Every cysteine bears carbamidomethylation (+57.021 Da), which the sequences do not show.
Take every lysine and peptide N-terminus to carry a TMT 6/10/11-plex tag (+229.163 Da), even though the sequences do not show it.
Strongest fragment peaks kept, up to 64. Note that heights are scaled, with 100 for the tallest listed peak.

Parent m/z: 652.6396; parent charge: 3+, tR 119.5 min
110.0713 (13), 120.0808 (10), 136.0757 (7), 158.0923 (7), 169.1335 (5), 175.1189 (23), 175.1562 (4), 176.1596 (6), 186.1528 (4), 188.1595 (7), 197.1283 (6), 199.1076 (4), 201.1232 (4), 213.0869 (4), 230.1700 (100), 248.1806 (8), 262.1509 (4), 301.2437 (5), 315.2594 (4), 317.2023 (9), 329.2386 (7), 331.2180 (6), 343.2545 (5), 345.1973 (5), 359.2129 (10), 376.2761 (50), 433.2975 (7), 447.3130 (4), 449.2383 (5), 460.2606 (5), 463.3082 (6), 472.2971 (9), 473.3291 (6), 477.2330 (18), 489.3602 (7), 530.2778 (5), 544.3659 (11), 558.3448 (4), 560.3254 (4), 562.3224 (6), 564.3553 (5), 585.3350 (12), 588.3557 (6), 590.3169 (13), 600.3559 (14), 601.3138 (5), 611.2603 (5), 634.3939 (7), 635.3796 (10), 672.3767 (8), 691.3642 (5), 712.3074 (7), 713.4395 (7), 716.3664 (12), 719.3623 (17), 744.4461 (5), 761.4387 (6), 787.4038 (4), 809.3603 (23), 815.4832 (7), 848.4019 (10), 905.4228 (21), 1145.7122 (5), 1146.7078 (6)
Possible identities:
1. SCLEEGLEPTCFER | 0.99
Elemental formula: C79[13C]4H131N20[15N]O29S2
Calculated monoisotopic mass: 1954.8968 Da
Intensity explained: 44%
Bonds covered: 10 of 13
Organism: Sus scrofa
Neutral mass: 1954.897 Da
Order not shown by the fragments: L7-E8, C11-E13
Marked peaks: 120.0808 [F immonium] | 158.0923 [y1-NH3] | 175.1189 [y1] | 230.1700 [tag ion] | 317.2023 [b1] | 449.2383 [a2] | 477.2330 [b2] | 562.3224 [a3] | 590.3169 [b3] | 611.2603 [y4] | 691.3642 [a4] | 712.3074 [y5] | 719.3623 [b4] | 809.3603 [y6] | 848.4019 [b5] | 905.4228 [b6]

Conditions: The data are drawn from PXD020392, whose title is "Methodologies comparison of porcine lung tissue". The sample under study is from Sus scrofa domesticus. Sample details: material: lung tissue; tmt mix: control and hydrogen sulfide inhalation lung samples; fraction: fraction 4. The protein sample was treated with trypsin for digestion. Setup: Orbitrap Fusion Lumos, HCD.